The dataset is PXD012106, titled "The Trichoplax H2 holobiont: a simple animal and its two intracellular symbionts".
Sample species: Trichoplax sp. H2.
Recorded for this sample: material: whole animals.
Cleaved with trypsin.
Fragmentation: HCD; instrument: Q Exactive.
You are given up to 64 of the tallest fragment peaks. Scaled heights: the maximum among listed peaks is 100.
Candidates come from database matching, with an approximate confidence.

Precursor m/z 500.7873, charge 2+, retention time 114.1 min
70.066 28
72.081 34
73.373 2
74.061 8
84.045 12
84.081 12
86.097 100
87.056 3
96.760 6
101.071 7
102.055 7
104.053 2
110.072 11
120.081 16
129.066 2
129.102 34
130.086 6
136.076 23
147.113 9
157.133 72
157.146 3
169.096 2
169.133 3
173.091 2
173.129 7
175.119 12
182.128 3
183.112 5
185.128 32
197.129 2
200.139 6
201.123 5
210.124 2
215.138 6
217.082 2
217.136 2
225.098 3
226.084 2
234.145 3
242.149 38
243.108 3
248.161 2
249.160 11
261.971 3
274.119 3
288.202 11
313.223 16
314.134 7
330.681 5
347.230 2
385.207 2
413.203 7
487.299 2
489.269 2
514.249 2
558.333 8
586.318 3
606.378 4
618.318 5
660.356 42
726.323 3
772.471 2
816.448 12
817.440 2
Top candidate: AIGVPTDVTK [high]
Mods: none
Molecular formula: C44H77N11O15
Source protein: Fatty acid synthase (TRIADDRAFT_25485, B3RY39)
Location: 1022-1031
Order taken from the database: A1-I2, P5-D7
Identified fragments: imm(P) 70.066 | imm(V) 72.081 | imm(T) 74.061 | imm(K-NH3) 84.081 | imm(L/I) 86.097 | y1-H2O 129.102 | y1-NH3 130.086 | y1 147.113 | a2 157.133 | int(VP-CO) 169.133 | int(VT-CO) 173.129 | int(VT-H2O) 183.112 | b2 185.128 | int(VP) 197.129 | int(VT) 201.123 | int(TD) 217.082 | b3 242.149 | y2 248.161 | int(PTD) 314.134 | y6²⁺ 330.681 | y3 347.230 | int(VPTD) 413.203 | int(PTDVT) 514.249 | y6 660.356 | y8 816.448